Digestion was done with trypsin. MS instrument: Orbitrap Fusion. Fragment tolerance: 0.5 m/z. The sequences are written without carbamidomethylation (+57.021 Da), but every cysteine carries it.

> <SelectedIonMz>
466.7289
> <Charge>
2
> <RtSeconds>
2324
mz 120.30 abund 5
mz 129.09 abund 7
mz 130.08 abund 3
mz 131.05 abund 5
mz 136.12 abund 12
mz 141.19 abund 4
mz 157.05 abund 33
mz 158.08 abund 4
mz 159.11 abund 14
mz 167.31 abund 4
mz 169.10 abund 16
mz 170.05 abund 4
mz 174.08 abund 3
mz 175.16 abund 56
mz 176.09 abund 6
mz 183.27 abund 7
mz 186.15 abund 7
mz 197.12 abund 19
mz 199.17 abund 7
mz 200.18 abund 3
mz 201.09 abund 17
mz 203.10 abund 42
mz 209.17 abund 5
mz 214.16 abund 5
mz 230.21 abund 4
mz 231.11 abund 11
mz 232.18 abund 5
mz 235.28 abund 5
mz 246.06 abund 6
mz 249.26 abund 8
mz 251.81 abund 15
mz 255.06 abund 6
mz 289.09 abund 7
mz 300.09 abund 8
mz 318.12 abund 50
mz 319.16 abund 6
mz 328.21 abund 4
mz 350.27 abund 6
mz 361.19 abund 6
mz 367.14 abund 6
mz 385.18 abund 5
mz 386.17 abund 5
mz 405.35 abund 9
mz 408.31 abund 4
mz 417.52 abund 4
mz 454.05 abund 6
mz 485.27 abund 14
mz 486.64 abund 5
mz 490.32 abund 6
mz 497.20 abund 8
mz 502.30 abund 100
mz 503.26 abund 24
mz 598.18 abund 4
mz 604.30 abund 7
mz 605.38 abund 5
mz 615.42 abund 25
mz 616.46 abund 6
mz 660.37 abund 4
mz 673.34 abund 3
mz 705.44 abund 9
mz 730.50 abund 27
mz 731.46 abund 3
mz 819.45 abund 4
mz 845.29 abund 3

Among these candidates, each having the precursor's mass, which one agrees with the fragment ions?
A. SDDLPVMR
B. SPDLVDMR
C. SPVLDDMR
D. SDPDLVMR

It is A, SDDLPVMR. Number of matched b and y ions: 9 for A, 3 for B, 2 for C and 6 for D.

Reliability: high
Interpreted peaks: y1-H2O (157.05), y1 (175.16), b2 (203.10), y4 2+ (251.81), b3-H2O (300.09), b3 (318.12), y3 (405.35), y4-NH3 (485.27), y4 (502.30), y4 13C (503.26), y5 (615.42), y5 13C (616.46), y6 (730.50), y6 13C (731.46)